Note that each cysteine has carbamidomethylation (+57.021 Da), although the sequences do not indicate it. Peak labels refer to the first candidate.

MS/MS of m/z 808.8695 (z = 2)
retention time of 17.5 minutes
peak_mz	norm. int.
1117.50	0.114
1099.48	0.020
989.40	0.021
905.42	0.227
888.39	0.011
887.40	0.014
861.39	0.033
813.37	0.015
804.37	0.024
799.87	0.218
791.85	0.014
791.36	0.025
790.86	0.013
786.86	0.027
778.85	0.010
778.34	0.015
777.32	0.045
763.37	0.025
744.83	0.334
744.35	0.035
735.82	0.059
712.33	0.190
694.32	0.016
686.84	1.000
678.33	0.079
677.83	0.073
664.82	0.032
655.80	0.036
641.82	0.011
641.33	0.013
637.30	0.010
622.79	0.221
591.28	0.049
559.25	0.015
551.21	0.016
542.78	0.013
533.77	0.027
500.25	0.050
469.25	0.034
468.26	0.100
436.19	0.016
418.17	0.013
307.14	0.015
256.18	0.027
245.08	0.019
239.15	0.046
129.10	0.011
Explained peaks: {"307.14": "y2", "436.19": "y3", "551.21": "y4", "804.37": "y6", "905.42": "y7", "1117.50": "y9", "559.25": "y9++", "637.30": "y10++", "686.84": "y11++", "744.35": "y12++", "245.08": "b2", "500.25": "b4", "712.33": "b6", "813.37": "b7", "533.77": "b9++", "591.28": "b10++", "655.80": "b11++", "735.82": "b12++", "129.10": "y1-H2O", "418.17": "y3-H2O", "887.40": "y7-H2O", "888.39": "y7-NH3", "1099.48": "y9-H2O", "677.83": "y11-H2O++", "678.33": "y11-NH3++", "694.32": "b6-H2O", "799.87": "p-H2O++", "256.18": "internal-VR", "468.26": "internal-DVRP"}
Sequences that fit:
- EDVRPDTPRDECK - 0.99
Modifications: only the fixed ones | Chemical formula: C64H105N21O26S | Calculated mass: 1615.7260 Da | Share of listed intensity explained: 73% | Bonds covered: 10 of 12 | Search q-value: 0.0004 | Stretches of unproven order: P5-D6, P8-R9

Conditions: Taxonomy: Ursus arctos arctos. Sample conditions: material: blood plasma (EDTA); extract: 50K MWCO filter permeate. Digestion was done with trypsin. Run on Q Exactive HF, fragmented with HCD.